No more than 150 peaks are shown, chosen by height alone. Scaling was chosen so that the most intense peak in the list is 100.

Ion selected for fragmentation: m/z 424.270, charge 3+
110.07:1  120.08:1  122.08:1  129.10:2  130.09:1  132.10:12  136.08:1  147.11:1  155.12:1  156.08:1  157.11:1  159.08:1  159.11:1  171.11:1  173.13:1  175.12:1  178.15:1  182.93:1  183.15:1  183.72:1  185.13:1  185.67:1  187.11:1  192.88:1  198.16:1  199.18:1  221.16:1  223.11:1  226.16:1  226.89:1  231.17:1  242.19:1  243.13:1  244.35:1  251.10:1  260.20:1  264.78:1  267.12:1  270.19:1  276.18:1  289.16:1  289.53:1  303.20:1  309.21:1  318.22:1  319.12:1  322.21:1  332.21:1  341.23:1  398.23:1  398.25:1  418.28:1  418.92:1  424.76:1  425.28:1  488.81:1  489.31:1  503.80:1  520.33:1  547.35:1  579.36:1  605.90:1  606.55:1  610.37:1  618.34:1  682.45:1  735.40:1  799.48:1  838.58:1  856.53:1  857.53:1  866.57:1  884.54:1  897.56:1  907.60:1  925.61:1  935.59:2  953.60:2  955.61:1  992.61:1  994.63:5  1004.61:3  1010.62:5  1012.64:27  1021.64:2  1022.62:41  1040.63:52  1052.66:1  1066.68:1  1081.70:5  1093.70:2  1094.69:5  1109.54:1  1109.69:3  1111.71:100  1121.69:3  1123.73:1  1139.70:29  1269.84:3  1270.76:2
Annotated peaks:
- 132.10: y_1
- 159.08: internal AS
- 159.11: internal SV-CO
- 185.13: internal LA
- 187.11: internal SV
- 231.17: y_2
- 270.19: b_2
- 341.23: internal RLA
- 398.25: b_3
- 682.45: b_5
- 838.58: a_7
- 856.53: y_8-NH3
- 857.53: y_8-NH3 isotope
- 866.57: b_7
- 925.61: a_8
- 935.59: b_8-H2O
- 953.60: b_8
- 1012.64: a_9
- 1022.62: b_9-H2O
- 1040.63: b_9
- 1111.71: a_10
- 1121.69: b_10-H2O
- 1139.70: b_10
Interpretation: RLQKRLASSVL
Estimated probability: 90%
Elemental formula: C55H103N19O15; Matched intensity: 82%; Bond coverage: 7 of 10; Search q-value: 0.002; Source protein: Large ribosomal subunit protein eL19 (RPL19, P84098); Location: 5-15; Species: Homo sapiens

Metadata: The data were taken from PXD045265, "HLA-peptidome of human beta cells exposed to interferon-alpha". The biological source of the sample is Homo sapiens. Conditions of this sample: strain: ECN90 beta-cell line; material: pancreatic beta cells; treatment: interferon-alpha; fraction: odd HPLC fractions pool. Proteolytic digestion was not part of the sample preparation. Source instrument: Q Exactive HF.